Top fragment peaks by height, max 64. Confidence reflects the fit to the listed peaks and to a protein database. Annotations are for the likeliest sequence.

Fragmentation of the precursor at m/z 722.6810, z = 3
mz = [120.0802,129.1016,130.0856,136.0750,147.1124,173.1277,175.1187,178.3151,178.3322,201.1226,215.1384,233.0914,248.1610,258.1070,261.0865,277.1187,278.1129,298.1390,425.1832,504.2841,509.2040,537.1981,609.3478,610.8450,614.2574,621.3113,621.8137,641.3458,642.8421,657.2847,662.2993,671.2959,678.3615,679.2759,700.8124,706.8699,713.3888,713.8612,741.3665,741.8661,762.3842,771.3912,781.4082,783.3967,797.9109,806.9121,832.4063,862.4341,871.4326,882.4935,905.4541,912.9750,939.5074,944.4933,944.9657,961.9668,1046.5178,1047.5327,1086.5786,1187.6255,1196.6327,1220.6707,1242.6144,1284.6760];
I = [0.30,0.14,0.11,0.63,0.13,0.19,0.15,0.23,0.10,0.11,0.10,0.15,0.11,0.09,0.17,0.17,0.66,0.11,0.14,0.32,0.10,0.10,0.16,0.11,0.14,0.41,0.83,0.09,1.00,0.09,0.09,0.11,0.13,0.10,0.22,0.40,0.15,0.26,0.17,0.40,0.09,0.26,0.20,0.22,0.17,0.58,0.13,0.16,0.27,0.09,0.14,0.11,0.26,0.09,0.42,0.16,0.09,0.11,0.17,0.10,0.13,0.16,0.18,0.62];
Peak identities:
* 147.11 = y1
* 504.28 = y4
* 641.35 = y5
* 882.49 = y8
* 939.51 = y9
* 1086.58 = y10
* 1187.63 = y11
* 1284.68 = y12
* 642.84 = y12(2+)
* 678.36 = y13(2+)
* 706.87 = y14(2+)
* 771.39 = y15(2+)
* 806.91 = y16(2+)
* 871.43 = y17(2+)
* 944.97 = y18(2+)
* 278.11 = b2
* 425.18 = b3
* 129.10 = y1-H2O
* 130.09 = y1-NH3
* 277.12 = y2-NH3
* 1220.67 = y12-CH4SO
* 610.85 = y12-CH4SO(2+)
* 762.38 = y15-H2O(2+)
* 797.91 = y16-H2O(2+)
* 862.43 = y17-H2O(2+)
* 261.09 = b2-NH3
* 537.20 = b4-NH3
* 258.11 = int(AEG)
* 120.08 = Imm-F
* 136.08 = Imm-Y
Interpretation: YNFEAEGAPTFGGALHPLM(ox)K - near certain
Precursor mass error: -1.8 ppm

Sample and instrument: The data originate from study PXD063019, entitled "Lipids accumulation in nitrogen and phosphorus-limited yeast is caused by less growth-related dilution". The study's record names Yarrowia lipolytica and Rhodotorula toruloides. Sample conditions: strain: IFO0880; material: cells; method: label-free data-dependent acquisition, Orbitrap Fusion Lumos. The proteins underwent trypsin digestion. The spectra were recorded with HCD fragmentation.